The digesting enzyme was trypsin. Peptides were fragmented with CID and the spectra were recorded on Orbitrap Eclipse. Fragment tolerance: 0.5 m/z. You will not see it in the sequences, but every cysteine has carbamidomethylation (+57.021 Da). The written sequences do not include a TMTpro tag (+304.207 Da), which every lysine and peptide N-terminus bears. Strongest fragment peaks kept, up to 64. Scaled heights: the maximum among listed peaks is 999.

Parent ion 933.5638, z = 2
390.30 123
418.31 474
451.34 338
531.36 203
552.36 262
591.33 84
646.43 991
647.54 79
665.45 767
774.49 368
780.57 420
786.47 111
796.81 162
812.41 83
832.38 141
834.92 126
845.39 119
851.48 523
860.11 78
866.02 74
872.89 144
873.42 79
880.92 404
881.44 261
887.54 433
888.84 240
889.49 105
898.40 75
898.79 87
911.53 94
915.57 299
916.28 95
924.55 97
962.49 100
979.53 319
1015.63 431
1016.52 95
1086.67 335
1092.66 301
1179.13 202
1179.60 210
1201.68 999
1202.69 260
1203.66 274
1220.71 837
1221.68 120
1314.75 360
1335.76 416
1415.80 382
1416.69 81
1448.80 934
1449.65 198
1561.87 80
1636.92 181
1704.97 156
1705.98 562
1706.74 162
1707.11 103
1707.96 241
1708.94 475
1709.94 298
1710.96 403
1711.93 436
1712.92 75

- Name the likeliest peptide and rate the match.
  ILDQLQADLTK 0.99

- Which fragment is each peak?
  - a1, 390.30
- b1, 418.31
- y1, 451.34
- b2, 531.36
- y2, 552.36
- b3, 646.43
- b3 isotope, 647.54
- y3, 665.45
- b4, 774.49
- y4, 780.57
- y5, 851.48
- b5, 887.54
- precursor-H2O++, 924.55
- y6-NH3, 962.49
- y6, 979.53
- b6, 1015.63
- b6 isotope, 1016.52
- b7, 1086.67
- y7, 1092.66
- b8, 1201.68
- y8-NH3, 1203.66
- y8, 1220.71
- y8 isotope, 1221.68
- b9, 1314.75
- y9, 1335.76
- b10, 1415.80
- b10 isotope, 1416.69
- y10, 1448.80
- y10 isotope, 1449.65

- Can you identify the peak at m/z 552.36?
  The peak at m/z 552.36 is assigned to y2, which represents the last 2 residues (TK), charge 1+.

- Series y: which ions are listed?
  y1, y2, y3, y4, y5, y6, y7, y8, y9 and y10.